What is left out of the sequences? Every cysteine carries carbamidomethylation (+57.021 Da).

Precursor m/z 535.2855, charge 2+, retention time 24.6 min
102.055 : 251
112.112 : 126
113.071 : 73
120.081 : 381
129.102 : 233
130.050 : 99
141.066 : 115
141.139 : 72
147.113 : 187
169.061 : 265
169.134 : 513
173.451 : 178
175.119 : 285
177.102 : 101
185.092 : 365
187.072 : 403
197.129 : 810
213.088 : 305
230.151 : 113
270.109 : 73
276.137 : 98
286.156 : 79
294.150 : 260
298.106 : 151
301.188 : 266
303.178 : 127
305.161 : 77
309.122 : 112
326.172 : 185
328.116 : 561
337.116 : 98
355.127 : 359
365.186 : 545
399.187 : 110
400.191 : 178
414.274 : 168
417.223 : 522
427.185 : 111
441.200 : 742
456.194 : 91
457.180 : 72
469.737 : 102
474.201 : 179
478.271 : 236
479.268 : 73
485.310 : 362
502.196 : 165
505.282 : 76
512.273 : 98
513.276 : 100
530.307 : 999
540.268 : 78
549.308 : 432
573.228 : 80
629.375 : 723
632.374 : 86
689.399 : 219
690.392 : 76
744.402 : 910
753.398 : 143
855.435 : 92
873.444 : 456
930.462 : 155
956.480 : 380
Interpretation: (+26.02)-LGEDVINQR, probable
PTMs: an acetaldehyde adduct on the N-terminus
Calculated monoisotopic mass: 1068.5564 Da
Precursor error: +0.1 ppm
Explained intensity: 50%
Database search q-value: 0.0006
Protein: FAD dependent oxidoreductase (fixC, D5REM2)
Location: 192-200
Species: Fusobacterium nucleatum
Measured neutral mass: 1068.556 Da
Fragment annotation: 530.307: y4+, 744.402: y6+, 197.129: b2+, 441.200: b4+, 629.375: y5+, 417.223: y3+, 169.134: a2+, 873.444: y7+, 187.072: GE internal, 175.119: y1+, 169.061: GE-H2O internal, 102.055: imm. E, 326.172: b3+, 400.191: y3-NH3+, 930.462: y8+, 303.178: y2+, 112.112: a1+, 513.276: y4-NH3+, 512.273: a5+, 855.435: y7-H2O+, 540.268: b5+

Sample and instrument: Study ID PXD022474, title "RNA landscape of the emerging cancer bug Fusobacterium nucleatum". Derived from Fusobacterium nucleatum subsp. nucleatum ATCC 23726. The sample: strain: ATCC 23726. Proteolysis: trypsin. The fragmentation method was HCD, and the measurements were made on Orbitrap Fusion.